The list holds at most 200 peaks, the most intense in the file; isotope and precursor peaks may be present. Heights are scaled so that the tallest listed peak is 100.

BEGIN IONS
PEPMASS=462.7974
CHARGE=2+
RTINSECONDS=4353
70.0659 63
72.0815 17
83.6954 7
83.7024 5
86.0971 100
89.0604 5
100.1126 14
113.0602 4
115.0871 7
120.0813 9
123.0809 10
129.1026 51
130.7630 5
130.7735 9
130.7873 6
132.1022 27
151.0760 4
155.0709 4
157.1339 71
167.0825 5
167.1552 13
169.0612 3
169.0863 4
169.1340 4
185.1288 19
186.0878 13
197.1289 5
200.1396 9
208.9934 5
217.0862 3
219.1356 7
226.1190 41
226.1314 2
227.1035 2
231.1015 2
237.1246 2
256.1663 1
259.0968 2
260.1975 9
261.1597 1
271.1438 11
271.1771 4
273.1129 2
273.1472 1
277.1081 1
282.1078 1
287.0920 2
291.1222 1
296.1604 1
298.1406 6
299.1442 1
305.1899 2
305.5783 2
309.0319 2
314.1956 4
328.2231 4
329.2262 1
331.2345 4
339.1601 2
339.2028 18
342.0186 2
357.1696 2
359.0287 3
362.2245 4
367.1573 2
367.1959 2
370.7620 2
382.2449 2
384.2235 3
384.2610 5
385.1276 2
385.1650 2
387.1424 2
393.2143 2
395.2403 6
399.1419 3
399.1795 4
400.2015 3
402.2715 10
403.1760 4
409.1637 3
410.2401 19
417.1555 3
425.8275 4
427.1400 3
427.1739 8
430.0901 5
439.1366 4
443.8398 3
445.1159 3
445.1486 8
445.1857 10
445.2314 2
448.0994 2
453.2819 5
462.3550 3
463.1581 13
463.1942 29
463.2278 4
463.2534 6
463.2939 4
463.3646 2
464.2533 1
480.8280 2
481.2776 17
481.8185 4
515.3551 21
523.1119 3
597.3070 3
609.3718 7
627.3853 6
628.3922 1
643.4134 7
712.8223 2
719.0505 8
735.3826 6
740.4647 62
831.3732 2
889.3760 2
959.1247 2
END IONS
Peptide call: ALPQIAAKI
Est. probability: 0.99
Modifications: none
Formula: C43H77N11O11
Monoisotopic mass: 923.5804 Da
Share of listed intensity explained: 52%
Cleavages seen: 7 of 8
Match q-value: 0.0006
Protein's organism: Homo sapiens
Measured neutral mass: 923.580 Da
Order taken from the database: A1-L2
Ions assigned: y1 = 132.10; y2 = 260.20; y3 = 331.23; y4 = 402.27; y5 = 515.36; y6 = 643.41; y7 = 740.46; b2 = 185.13; b4 = 410.24; y4-H2O = 384.26; y7-NH3^2 = 362.22; b4-NH3 = 393.21; a2 = 157.13; a4 = 382.24; AK internal = 200.14; PQ internal = 226.12; IAA internal = 256.17; AAK internal = 271.18; LPQ internal = 339.20; QIAA internal = 384.22; PQIAA internal = 481.28; PQIAAK internal = 609.37; immonium P = 70.07; immonium L/I = 86.10

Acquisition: organism=Homo sapiens. Experimental condition: material: leukemic blasts; clinical group: acute myeloid leukemia; extract: MHC class I peptides. The peptides went into the measurement without being digested by a protease. Acquisition was done on Q Exactive HF.